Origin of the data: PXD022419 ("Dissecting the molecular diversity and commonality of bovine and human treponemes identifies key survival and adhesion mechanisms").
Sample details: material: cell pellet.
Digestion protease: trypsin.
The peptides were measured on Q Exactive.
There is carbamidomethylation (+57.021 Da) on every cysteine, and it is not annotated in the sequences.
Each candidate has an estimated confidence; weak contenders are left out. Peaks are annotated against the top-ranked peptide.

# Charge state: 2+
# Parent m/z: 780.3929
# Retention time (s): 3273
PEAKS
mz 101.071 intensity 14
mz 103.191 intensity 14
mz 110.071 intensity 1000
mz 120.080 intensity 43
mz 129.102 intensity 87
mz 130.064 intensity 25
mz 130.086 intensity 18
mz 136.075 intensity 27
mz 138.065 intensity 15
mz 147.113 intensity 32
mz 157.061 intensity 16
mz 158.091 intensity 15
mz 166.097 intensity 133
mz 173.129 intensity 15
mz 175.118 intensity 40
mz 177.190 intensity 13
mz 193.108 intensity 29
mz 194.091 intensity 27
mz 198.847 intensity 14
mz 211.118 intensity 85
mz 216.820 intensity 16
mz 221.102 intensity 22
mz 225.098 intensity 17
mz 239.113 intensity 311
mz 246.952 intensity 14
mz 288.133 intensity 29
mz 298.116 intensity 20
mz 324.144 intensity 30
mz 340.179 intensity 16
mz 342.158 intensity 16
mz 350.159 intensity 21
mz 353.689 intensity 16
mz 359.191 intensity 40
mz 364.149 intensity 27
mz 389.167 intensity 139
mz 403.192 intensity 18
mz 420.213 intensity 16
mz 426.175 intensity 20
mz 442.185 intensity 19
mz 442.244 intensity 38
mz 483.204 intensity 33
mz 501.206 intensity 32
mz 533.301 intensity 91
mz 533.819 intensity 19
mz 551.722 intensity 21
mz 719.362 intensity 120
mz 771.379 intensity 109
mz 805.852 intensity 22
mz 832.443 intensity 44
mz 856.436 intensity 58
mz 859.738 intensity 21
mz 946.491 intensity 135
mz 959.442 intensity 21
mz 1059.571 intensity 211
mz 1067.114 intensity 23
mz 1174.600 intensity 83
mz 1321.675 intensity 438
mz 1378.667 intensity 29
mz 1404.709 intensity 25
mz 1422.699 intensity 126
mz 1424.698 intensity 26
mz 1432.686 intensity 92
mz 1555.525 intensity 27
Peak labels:
175.118	y1
420.213	y4
533.301	y5
719.362	y7
832.443	y8
946.491	y9
1059.571	y10
1174.600	y11
1321.675	y12
1422.699	y13
239.113	b2
501.206	b4
158.091	y1-NH3
403.192	y4-NH3
1404.709	y13-H2O
221.102	b2-H2O
483.204	b4-H2O
211.118	a2
771.379	prec-H2O(2+)
359.191	int(IGTS)
364.149	int(TFD)
110.071	Imm-H
120.080	Imm-F
ID: HTFDINLGEIGTSR (0.99)
Modifications: none
Calculated mass: 1558.7740 Da
Share of listed intensity explained: 71%
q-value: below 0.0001
Observed mass: 1558.771 Da
Stretches of unproven order: G8-E9, G11-S13